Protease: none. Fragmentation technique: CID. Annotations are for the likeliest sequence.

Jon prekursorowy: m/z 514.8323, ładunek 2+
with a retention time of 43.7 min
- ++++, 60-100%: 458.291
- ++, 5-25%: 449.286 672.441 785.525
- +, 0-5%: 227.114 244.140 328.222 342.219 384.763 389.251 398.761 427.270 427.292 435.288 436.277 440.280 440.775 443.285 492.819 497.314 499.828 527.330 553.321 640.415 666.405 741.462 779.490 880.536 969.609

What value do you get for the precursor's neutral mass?
1027.650 Da [(m/z − 1.00728) × 2].

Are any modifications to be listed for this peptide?
No, there is none to report.

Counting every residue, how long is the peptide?
A total of 9 residues.

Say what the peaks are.
449.286 (b8 2+), 785.525 (y7), 672.441 (y6), 640.415 (b6), 227.114 (b2-NH3), 440.280 (b8-H2O 2+), 741.462 (b7), 244.140 (b2), 328.222 (LLT internal), 440.775 (b8-NH3 2+), 389.251 (y3), 527.330 (b5), 880.536 (b8-NH3)

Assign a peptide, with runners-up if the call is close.
  SRIGLLTRI	very strong